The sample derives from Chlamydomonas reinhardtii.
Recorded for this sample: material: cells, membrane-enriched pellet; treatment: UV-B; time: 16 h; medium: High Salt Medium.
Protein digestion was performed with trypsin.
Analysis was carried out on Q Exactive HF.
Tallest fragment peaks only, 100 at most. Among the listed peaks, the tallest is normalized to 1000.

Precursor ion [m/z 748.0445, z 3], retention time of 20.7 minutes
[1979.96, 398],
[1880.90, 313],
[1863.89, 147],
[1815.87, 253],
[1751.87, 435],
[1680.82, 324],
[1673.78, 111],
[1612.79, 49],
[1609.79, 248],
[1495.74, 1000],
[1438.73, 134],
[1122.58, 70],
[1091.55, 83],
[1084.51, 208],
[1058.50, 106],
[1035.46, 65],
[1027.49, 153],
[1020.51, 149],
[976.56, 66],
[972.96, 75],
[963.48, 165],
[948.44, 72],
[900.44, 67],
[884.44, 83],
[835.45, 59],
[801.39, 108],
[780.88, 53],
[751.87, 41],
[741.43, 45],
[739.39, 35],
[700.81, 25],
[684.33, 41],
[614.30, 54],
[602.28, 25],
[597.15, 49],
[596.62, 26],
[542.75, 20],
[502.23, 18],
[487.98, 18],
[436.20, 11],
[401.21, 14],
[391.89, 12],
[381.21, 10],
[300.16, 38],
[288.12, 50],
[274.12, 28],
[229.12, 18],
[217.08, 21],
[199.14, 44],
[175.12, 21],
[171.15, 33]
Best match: VVVEAANGPTTPEGDM(ox)VLRDR (confidence 0.90)
Mods: oxidation on M16; Theoretical neutral mass: 2241.1059 Da; Backbone bonds with an ion: 7 of 20; Protein match: Glutamate dehydrogenase (CHLRE_05g232150v5, A0A2K3DS23)
Fragment assignments:
a2 171.15
y1 175.12
b2 199.14
y10²⁺ 602.28
y6-CH4SO 741.43
y13²⁺ 751.87
y18²⁺ 972.96
y13-CH4SO 1438.73
y15-CH4SO 1609.79
y15 1673.78
y16-CH4SO 1680.82
y17-CH4SO 1751.87
y17 1815.87
y18-CH4SO 1880.90